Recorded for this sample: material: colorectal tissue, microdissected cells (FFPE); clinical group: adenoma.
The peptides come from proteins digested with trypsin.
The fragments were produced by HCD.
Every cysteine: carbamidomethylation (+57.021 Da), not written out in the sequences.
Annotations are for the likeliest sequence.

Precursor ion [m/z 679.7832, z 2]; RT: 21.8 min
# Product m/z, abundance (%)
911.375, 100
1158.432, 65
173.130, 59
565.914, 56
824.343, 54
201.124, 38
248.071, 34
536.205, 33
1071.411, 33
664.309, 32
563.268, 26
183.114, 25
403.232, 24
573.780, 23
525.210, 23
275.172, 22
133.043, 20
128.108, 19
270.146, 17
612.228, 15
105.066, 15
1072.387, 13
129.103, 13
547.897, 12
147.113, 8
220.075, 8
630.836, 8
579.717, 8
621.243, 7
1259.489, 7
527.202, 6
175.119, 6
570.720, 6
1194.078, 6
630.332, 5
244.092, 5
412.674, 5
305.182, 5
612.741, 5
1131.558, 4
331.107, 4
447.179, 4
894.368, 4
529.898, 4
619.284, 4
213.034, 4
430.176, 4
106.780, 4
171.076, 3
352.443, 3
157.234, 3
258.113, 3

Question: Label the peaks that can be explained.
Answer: 129.103: y1-H2O, 133.043: C(cam) immonium, 147.113: y1, 173.130: a2, 183.114: b2-H2O, 201.124: b2, 220.075: internal SC-CO, 248.071: internal SC, 270.146: b3-H2O, 275.172: y3, 403.232: y5, 412.674: y8++, 430.176: b4-H2O, 447.179: y9-H2O++, 527.202: y10-H2O++, 536.205: y10++, 563.268: y6, 570.720: y11-H2O++, 579.717: y11++, 621.243: y12-H2O++, 664.309: y7, 824.343: y8, 911.375: y9, 1071.411: y10, 1158.432: y11, 1259.489: y12

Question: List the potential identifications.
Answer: VTSCSCTCGAGAK
Chance of being right: 99%
Other contenders: n/a

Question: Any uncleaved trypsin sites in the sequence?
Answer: The peptide contains none.

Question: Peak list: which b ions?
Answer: b2.